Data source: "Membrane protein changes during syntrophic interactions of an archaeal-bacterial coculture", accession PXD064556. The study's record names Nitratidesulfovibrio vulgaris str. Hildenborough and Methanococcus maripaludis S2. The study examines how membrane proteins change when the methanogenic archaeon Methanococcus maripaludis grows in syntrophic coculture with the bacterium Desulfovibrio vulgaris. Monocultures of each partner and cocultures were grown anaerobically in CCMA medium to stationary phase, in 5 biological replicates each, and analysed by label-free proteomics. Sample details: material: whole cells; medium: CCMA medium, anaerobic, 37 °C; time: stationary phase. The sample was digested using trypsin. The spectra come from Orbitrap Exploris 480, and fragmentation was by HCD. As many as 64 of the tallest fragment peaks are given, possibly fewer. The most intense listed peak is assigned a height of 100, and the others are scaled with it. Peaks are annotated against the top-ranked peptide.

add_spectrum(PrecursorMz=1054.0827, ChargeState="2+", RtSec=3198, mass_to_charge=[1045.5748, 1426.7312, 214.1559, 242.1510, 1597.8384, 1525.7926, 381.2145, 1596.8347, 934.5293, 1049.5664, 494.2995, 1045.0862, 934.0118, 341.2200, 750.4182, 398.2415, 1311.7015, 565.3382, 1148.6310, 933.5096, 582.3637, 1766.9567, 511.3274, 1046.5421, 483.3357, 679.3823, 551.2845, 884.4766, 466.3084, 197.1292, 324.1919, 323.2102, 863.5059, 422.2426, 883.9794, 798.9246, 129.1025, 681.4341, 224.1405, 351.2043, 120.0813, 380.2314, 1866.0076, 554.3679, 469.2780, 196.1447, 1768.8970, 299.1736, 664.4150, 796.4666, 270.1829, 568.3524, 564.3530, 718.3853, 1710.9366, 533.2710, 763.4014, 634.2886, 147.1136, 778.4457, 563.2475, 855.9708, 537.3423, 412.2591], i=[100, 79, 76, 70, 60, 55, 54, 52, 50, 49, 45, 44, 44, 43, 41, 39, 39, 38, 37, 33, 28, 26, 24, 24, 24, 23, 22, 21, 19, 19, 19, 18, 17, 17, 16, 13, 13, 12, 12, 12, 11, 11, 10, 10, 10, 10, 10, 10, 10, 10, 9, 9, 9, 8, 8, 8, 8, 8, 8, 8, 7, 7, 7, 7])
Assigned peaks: 147.1136 (y1) | 351.2043 (y3) | 422.2426 (y4) | 551.2845 (y5) | 679.3823 (y6) | 750.4182 (y7) | 863.5059 (y8) | 1049.5664 (y10) | 1148.6310 (y11) | 1311.7015 (y12) | 1426.7312 (y13) | 1525.7926 (y14) | 763.4014 (y14++) | 1596.8347 (y15) | 798.9246 (y15++) | 1766.9567 (y17) | 883.9794 (y17++) | 1866.0076 (y18) | 933.5096 (y18++) | 242.1510 (b2) | 341.2200 (b3) | 398.2415 (b4) | 511.3274 (b5) | 582.3637 (b6) | 681.4341 (b7) | 796.4666 (b8) | 129.1025 (y1-H2O) | 533.2710 (y5-H2O) | 224.1405 (b2-H2O) | 323.2102 (b3-H2O) | 324.1919 (b3-NH3) | 380.2314 (b4-H2O) | 381.2145 (b4-NH3) | 494.2995 (b5-NH3) | 564.3530 (b6-H2O) | 565.3382 (b6-NH3) | 778.4457 (b8-H2O) | 214.1559 (a2) | 554.3679 (a6) | 1045.5748 (prec-NH3++) | 270.1829 (internal IVG) | 120.0813 (imm(F)) | 884.4766 (y17++ M+1) | 934.0118 (y18++ M+1) | 1597.8384 (y15 M+1)
Candidates, best first:
* QIVGLAVDYVDAIAKEAGFK (confidence 99%)
Mods: none | Molecular formula: C97H155N23O29 | Monoisotopic mass: 2106.1361 Da | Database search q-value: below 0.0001 | Protein's organism: Nitratidesulfovibrio vulgaris | Residues whose order the peaks leave open: Q1-I2, D11-A12, G18-F19